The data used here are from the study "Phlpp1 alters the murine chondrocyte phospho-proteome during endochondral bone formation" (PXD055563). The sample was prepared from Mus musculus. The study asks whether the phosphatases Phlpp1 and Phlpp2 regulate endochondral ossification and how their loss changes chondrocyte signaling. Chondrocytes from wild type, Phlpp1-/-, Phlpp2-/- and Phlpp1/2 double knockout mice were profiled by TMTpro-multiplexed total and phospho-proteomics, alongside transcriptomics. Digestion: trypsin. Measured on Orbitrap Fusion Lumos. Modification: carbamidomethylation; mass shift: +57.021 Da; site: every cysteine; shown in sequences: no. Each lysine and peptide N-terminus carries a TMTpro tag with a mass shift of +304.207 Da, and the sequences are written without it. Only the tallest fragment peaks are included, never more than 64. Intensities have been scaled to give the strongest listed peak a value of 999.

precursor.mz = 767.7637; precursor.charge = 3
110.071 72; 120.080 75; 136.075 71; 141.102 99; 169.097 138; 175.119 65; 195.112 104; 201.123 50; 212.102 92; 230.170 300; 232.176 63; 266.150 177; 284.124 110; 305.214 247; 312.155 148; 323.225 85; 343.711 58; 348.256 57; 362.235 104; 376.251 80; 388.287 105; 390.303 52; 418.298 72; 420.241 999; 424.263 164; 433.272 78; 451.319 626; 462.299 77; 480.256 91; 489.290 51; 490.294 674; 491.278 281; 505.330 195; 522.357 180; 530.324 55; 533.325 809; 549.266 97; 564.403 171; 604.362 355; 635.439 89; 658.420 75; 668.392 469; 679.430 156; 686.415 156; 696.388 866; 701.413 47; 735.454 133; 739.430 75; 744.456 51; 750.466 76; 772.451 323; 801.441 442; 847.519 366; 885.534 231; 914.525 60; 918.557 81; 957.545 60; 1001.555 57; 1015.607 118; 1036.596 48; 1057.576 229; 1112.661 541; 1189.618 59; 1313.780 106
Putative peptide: GQPVDLSGMPPAPADLK
Match confidence: 99%
Lower-ranked matches: -
Modifications: only the fixed ones | Formula: C90[13C]14H171N21[15N]4O30S | Theoretical neutral mass: 2300.2695 Da | Bond coverage: 14 of 16 | Protein match: Coiled-coil and C2 domain-containing protein 1B (Cc2d1b, Q8BRN9) | Position in protein: 323-339 | Taxon: Mus musculus | Neutral mass: 2300.269 Da
Peak assignments: 266.15 [int(PPA)], 284.12 [int(PAD)], 305.21 [intact tag], 312.16 [int(PVD)], 362.24 [b1+], 424.26 [y5++], 451.32 [y1+], 462.30 [a2+], 490.29 [b2+], 549.27 [int(PPAPAD)], 564.40 [y2+], 658.42 [a4+], 679.43 [y3+], 686.42 [b4+], 750.47 [y4+], 801.44 [b5+], 847.52 [y5+], 914.53 [b6+], 918.56 [y6+], 1001.56 [b7+], 1015.61 [y7+], 1112.66 [y8+], 1189.62 [b9+]